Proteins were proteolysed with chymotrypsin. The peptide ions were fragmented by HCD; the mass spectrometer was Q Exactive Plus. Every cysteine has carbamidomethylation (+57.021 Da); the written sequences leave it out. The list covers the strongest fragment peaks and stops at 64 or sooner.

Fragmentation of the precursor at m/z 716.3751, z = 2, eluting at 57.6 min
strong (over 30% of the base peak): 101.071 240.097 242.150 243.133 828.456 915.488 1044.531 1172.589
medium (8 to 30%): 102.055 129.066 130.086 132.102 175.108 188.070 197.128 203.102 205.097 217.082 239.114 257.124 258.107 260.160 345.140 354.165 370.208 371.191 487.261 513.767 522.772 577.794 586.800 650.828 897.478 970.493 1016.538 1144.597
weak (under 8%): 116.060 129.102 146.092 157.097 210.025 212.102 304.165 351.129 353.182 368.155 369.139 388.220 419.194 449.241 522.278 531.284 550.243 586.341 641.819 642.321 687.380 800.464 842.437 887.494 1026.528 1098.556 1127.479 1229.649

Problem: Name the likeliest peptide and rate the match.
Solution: TTGARVELSEQQL (firm)

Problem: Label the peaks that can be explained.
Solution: 132.102 [y1 +L], 260.160 [y2 +Q], 388.220 [y3 +Q], 1229.649 [y11], 203.102 [b2 +TT], 487.261 [b5 +GAR], 828.456 [b8 +VEL], 915.488 [b9 +S], 1044.531 [b10 +E], 522.772 [b10 2+], 1172.589 [b11 +Q], 586.800 [b11 2+], 650.828 [b12 2+ +Q], 242.150 [y2-H2O], 243.133 [y2-NH3], 370.208 [y3-H2O], 371.191 [y3-NH3], 897.478 [b9-H2O], 449.241 [b9-H2O 2+], 1026.528 [b10-H2O], 513.767 [b10-H2O 2+], 577.794 [b11-H2O 2+], 641.819 [b12-H2O 2+], 642.321 [b12-NH3 2+], 175.108 [a2], 800.464 [a8], 887.494 [a9], 1016.538 [a10], 1144.597 [a11], 129.066 [int. GA], 217.082 [int. SE], 240.097 [int. EQ-H2O], 257.124 [int. QQ], 258.107 [int. EQ], 345.140 [int. SEQ], 101.071 [Imm-Q], 102.055 [Imm-E]

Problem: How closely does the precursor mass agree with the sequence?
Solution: That is an error of -0.6 ppm, since the calculated m/z is 716.3755.

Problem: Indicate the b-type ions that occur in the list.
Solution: b2, b5, b8, b9, b10, b11 and b12.

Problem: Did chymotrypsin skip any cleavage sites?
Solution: 1; cleavage was missed after L8.